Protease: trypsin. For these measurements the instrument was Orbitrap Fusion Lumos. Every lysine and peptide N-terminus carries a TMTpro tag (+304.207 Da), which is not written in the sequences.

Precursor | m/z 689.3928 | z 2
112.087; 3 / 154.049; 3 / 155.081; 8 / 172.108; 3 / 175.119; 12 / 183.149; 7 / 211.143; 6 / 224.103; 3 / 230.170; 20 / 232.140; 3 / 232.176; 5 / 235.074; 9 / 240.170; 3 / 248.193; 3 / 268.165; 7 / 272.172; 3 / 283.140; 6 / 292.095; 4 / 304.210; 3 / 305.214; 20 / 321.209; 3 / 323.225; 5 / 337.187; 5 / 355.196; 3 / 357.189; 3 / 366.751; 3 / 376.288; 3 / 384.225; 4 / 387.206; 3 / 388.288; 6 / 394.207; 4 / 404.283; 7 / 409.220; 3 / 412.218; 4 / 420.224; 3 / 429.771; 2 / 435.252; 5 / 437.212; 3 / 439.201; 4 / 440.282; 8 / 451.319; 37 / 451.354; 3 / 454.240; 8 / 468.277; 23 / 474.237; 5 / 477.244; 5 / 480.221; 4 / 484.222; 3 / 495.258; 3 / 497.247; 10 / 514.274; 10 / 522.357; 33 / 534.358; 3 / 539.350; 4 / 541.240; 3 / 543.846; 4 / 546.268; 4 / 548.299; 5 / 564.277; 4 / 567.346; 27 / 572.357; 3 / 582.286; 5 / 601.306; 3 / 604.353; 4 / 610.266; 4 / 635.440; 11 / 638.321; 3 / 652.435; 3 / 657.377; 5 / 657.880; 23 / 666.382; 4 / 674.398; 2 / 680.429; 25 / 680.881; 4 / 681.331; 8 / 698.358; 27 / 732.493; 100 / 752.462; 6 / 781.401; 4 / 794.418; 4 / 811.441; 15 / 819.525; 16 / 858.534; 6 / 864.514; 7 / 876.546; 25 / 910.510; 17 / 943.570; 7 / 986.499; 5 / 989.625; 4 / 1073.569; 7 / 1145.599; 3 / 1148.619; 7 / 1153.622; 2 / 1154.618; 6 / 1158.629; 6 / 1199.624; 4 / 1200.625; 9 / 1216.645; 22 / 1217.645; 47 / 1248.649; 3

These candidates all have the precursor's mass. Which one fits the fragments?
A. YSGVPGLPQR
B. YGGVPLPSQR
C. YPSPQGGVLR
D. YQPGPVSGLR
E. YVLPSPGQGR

It is E, YVLPSPGQGR. For the b and y ions, the match counts are 3 for A, 3 for B, 3 for C, 3 for D and 11 for E.

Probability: 99%
Peak assignments:
b2: 567.346
y7: 698.358
b3: 680.429
b1: 468.277
whole tag: 305.214
y9: 910.510
y8: 811.441
y1: 175.119
y5-NH3: 497.247
y5: 514.274
y7-NH3: 681.331
a1: 440.282
b5: 864.514
int. PGQ: 283.140
p-NH3^2: 680.881
y8-NH3: 794.418
a2: 539.350
a3: 652.435
y6: 601.306
R-NH3 immonium: 112.087
y2: 232.140